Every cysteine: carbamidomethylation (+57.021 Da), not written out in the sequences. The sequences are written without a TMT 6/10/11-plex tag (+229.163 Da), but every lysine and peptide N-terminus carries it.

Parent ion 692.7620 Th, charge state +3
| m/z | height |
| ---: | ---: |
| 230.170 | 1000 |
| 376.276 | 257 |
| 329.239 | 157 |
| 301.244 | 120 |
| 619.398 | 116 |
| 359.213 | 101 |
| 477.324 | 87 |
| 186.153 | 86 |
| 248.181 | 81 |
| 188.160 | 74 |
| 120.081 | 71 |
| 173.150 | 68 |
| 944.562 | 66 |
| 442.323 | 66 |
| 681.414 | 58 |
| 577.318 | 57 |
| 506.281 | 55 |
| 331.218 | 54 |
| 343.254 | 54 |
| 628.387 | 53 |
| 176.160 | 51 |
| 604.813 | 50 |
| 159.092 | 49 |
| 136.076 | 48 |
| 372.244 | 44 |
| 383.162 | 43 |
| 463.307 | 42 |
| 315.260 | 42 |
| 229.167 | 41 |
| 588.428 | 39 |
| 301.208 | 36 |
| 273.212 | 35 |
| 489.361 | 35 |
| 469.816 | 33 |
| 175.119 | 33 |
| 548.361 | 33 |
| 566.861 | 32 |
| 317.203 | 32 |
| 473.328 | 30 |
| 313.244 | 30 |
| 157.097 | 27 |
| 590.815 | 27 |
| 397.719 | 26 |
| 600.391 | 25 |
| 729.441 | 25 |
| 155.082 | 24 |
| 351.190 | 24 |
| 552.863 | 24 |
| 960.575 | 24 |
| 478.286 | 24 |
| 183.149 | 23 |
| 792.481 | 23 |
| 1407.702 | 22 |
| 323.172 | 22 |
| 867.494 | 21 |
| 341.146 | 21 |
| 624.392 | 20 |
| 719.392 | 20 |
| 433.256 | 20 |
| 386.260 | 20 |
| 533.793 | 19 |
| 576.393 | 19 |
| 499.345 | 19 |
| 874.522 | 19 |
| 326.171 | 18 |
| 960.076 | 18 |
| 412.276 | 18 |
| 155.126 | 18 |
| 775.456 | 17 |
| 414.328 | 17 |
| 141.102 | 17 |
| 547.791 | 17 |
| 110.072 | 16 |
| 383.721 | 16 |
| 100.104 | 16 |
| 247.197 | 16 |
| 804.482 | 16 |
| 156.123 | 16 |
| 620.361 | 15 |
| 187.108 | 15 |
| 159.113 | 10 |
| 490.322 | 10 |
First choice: VLGEFKPLDAATK, 0.99
Chemical formula: C88[13C]12H165N18[15N]3O25 | Intensity explained: 51% | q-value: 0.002 | Neutral mass: 2075.264 Da | Peptide ends: one end was not made by the enzyme | Order not shown by the fragments: P7-D9
Ion assignments:
- immonium F, 120.081
- intact tag, 230.170
- a1, 301.244
- int(PLD), 326.171
- b1, 329.239
- y1, 376.276
- a2, 414.328
- b2, 442.323
- y2, 477.324
- b3, 499.345
- y3, 548.361
- b6++, 566.861
- a4, 600.391
- y4, 619.398
- b4, 628.387
- b9++, 729.441
- b5, 775.456
- y12++, 874.522
- y7, 944.562

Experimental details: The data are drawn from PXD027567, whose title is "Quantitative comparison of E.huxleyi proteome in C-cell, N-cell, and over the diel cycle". The sample derives from Emiliania huxleyi. Cells sonicated in SDS buffer, FASP/on-filter tryptic digest, TMT labelling, C18 desalting; nanoLC (EASY-nLC 1000, C18, 4 h gradient) on Q Exactive HF. Proteins were proteolysed with trypsin. Recorded with HCD fragmentation (instrument: Q Exactive HF).